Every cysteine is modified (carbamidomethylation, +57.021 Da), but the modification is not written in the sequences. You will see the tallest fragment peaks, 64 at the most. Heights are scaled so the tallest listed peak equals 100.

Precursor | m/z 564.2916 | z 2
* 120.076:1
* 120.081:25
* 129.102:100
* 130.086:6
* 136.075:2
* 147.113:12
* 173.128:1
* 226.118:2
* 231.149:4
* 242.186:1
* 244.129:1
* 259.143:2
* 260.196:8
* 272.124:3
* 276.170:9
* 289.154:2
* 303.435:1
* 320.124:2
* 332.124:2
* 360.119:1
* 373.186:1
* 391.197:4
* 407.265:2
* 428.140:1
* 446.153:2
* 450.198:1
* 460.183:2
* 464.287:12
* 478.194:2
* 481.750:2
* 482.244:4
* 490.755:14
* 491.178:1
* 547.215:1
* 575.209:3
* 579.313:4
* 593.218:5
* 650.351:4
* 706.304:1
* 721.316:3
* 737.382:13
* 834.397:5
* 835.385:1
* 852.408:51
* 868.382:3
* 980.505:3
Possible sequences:
1. FKDSADGFLK: high
Elemental formula: C52H78N12O16
Species: Bos taurus
Peak annotations: y1 (147.113), y2 (260.196), y3 (407.265), y4 (464.287), y5 (579.313), y6 (650.351), y7 (737.382), y8 (852.408), y9 (980.505), y9^2 (490.755), b2 (276.170), b3 (391.197), b7 (721.316), b8 (868.382), y1-H2O (129.102), y1-NH3 (130.086), y2-H2O (242.186), y8-H2O (834.397), y8-NH3 (835.385), y9-H2O^2 (481.750), y9-NH3^2 (482.244), b2-NH3 (259.143), b3-H2O (373.186), internal-KD (244.129), internal-DGF (320.124), Imm-F (120.081)

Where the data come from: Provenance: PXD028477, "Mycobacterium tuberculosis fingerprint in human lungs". Species listed for the study: Homo sapiens and Mycobacterium tuberculosis H37Rv. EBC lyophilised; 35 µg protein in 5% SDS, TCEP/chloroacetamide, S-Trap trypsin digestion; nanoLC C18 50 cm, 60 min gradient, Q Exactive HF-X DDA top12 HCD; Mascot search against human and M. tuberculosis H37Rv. Conditions of this sample: material: exhaled breath condensate; extract: total protein, trypsin digest. Protease: trypsin. MS/MS acquired on Q Exactive HF-X.